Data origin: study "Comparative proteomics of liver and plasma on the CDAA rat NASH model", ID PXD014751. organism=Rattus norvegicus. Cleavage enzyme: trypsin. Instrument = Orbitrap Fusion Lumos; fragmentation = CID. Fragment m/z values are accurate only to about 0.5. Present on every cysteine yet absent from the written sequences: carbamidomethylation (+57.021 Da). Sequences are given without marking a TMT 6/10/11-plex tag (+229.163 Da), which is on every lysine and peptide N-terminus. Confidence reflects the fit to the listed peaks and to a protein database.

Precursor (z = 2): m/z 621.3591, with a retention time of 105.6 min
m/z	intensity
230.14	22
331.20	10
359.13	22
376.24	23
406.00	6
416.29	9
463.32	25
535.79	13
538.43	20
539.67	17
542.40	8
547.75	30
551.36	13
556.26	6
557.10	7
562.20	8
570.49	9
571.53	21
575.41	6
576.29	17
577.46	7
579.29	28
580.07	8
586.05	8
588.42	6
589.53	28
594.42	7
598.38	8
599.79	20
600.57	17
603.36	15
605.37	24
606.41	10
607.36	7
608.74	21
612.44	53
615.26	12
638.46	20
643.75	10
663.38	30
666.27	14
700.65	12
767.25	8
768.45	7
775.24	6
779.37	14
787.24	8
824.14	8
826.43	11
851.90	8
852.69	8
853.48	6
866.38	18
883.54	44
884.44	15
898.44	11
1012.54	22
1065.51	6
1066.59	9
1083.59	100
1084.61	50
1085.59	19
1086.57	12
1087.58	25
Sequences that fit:
- EGYSLSK (prob. 99%)
Modified residues: only the fixed ones; Error: -2.6 ppm; Cleavages seen: 6 of 6; From protein: Purine nucleoside phosphorylase (Pnp, P85973); Position in protein: 89-95; Protein's organism: Rattus norvegicus
Explained peaks:
ion	m/z
a1	331.20
b1	359.13
y1	376.24
b2	416.29
y2	463.32
a3	551.36
y3	576.29
y3 isotope	577.46
b3	579.29
precursor-H2O++	612.44
y4	663.38
b4	666.27
b5	779.37
y5	826.43
b6	866.38
y6	883.54
y6 isotope	884.44